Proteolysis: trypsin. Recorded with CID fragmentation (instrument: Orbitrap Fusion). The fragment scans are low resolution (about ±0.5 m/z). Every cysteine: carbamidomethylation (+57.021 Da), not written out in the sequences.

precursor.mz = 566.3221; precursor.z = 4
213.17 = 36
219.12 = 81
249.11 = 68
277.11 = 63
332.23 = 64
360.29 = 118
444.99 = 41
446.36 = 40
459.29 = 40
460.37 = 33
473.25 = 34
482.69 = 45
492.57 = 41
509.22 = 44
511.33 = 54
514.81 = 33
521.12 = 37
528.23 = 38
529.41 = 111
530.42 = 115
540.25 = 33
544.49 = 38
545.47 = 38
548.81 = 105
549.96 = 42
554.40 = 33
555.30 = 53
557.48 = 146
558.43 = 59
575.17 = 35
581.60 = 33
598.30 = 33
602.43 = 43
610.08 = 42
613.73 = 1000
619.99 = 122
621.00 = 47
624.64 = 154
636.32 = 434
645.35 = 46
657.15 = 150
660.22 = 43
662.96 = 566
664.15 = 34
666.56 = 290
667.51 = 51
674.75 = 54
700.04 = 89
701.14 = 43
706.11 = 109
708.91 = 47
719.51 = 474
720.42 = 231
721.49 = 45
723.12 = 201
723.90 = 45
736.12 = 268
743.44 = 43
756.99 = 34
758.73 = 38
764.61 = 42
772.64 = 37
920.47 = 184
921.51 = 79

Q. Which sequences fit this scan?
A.
* FEEDVVQKDIQLVPYKIAK	0.99

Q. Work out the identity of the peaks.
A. 249.11 -> a2 | 277.11 -> b2 | 360.29 -> y6^2+ or b6^2+ | 459.29 -> y4 | 521.12 -> b4 | 530.42 -> y9^2+ | 619.99 -> y16^3+ or b5 | 662.96 -> y17^3+ | 666.56 -> b11^2+ | 706.11 -> y18^3+ or b18^3+ | 719.51 -> y6 | 720.42 -> y6 13C | 723.12 -> b12^2+

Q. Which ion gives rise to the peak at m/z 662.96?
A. m/z 662.96 represents y17^3+, namely the last 17 residues (EDVVQKDIQLVPYKIAK), charge 3+.

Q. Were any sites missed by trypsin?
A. 2 in total, after K8 and K16.

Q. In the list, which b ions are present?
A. b2, b4, b11 and b12.

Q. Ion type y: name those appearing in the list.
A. y4, y6, y9 and y17.